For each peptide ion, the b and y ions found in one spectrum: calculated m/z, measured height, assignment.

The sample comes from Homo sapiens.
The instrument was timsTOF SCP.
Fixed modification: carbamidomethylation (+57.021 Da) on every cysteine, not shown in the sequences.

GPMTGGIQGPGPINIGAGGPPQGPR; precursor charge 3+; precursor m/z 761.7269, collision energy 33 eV
286.122|351 (b3+)
326.182|1000 (y6++)
383.204|380 (y8++)
387.170|262 (b4+)
418.722|335 (y9++)
447.233|128 (y10++)
503.775|342 (y11++)
554.305|310 (y5+)
560.797|431 (y12++)
614.297|291 (b7+)
651.357|435 (y6+)
665.865|460 (y14++)
708.379|335 (y7+)
742.355|185 (b8+)
765.400|473 (y8+)
771.413|233 (y17++)
799.377|141 (b9+)
835.442|361 (y18++)
836.437|374 (y9+)
893.459|591 (y10+)
953.451|236 (b11+)
999.529|326 (y22++)
1006.543|195 (y11+)
1120.586|70 (y12+)
1163.588|176 (b13+)
1277.631|67 (b14+)
1390.715|198 (b15+)

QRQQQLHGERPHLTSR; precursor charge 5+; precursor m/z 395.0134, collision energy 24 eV
262.151|196 (y2+)
285.167|552 (b2+)
363.199|797 (y3+)
413.226|476 (b3+)
433.751|951 (y7++)
476.283|706 (y4+)
498.273|629 (y8++)
526.783|1000 (y9++)
541.284|566 (b4+)
595.313|846 (y10++)
613.342|147 (y5+)
651.855|497 (y11++)
710.394|552 (y6+)

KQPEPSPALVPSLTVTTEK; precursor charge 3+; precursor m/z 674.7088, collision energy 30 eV
382.701|530 (b7++)
418.219|690 (b8++)
474.761|635 (b9++)
478.251|458 (y4+)
488.271|1000 (y9++)
524.295|520 (b10++)
537.806|652 (y10++)
577.319|276 (y5+)
667.341|238 (b6+)
678.367|420 (y6+)
678.393|641 (y13++)
835.431|293 (b8+)
878.483|232 (y8+)
948.515|309 (b9+)
975.536|166 (y9+)
1047.583|304 (b10+)

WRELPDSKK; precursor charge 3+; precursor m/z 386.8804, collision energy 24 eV
362.240|542 (y3+)
472.230|1000 (b3+)
477.267|848 (y4+)
486.777|517 (y8++)
574.320|754 (y5+)
585.314|890 (b4+)

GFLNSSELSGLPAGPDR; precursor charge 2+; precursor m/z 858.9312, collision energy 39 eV
515.257|412 (y5+)
519.256|843 (b5+)
612.310|873 (y6+)
725.394|549 (y7+)
735.331|451 (b7+)
782.416|696 (y8+)
848.415|647 (b8+)
869.448|726 (y9+)
982.532|422 (y10+)
1105.552|1000 (b11+)
1202.605|618 (b12+)

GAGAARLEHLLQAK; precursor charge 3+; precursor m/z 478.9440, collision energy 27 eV
218.150|788 (y2+)
346.208|283 (y3+)
432.228|841 (b9++)
459.293|912 (y4+)
545.312|1000 (b11++)
572.377|841 (y5+)
597.347|97 (b7+)
625.372|221 (y11++)
653.883|708 (y12++)
689.402|841 (y13++)
726.389|664 (b8+)
863.448|770 (b9+)
976.532|504 (b10+)
1089.616|442 (b11+)
1107.663|80 (y9+)

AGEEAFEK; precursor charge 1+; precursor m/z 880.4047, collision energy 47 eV
258.108|868 (b3+)
276.155|879 (y2+)
423.224|1000 (y3+)
458.188|561 (b5+)
605.257|835 (b6+)
623.304|539 (y5+)
734.299|483 (b7+)